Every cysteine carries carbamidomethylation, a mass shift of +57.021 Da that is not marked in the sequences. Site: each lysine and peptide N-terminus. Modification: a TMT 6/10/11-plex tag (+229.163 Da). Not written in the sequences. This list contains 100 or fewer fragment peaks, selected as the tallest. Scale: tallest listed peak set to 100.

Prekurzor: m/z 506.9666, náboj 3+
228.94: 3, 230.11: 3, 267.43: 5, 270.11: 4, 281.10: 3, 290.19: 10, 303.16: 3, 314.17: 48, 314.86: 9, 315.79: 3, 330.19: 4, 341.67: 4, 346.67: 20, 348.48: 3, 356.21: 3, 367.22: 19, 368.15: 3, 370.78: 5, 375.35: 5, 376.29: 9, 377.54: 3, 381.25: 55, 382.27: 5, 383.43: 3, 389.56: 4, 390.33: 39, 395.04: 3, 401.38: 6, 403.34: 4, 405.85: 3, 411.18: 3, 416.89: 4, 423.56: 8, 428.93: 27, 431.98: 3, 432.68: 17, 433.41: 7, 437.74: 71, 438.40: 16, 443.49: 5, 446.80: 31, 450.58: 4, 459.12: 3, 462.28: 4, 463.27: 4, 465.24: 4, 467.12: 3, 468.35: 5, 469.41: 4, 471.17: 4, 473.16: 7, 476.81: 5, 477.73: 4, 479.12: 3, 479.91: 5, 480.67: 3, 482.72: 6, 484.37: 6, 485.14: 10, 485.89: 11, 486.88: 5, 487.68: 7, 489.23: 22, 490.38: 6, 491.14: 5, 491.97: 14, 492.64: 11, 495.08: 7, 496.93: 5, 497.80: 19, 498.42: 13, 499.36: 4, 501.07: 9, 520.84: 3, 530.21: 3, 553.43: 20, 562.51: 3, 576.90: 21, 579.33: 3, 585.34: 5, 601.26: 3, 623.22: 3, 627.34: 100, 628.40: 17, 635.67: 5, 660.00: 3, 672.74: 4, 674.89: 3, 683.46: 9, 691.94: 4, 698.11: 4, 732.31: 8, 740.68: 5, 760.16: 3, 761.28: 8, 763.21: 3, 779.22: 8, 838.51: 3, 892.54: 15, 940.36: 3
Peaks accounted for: 290.19 -> b3++, 314.17 -> y5++, 346.67 -> b4++, 367.22 -> b1, 368.15 -> b1 M+1, 381.25 -> b5-H2O++, 390.33 -> b5++, 401.38 -> y3, 437.74 -> b6-H2O++, 446.80 -> b6++, 501.07 -> p-H2O+++, 576.90 -> y10++, 579.33 -> b3, 627.34 -> y5, 628.40 -> y5 M+1, 779.22 -> b5, 892.54 -> b6
Assignment: HPDLSIPELLR
Certainty: very strong
Modifications: only the fixed ones
Calculated mass: 1517.8769 Da
Matched intensity: 49%
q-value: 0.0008
Organism: Homo sapiens
Order taken from the database: P2-D3, P7-E8, L9-R11

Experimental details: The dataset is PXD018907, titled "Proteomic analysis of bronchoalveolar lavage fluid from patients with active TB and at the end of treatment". The analysed material came from Homo sapiens. Recorded for this sample: material: bronchoalveolar lavage fluid supernatant; mixed groups: active TB pretreatment and end of treatment in one TMT set; extract: albumin and IgG depleted, C18 StageTip fractionated peptides; fraction: fraction 4. Digested with trypsin. The fragmentation method was CID, and the measurements were made on Orbitrap Fusion Lumos. Fragments were measured at unit resolution, so match them within 0.5 m/z.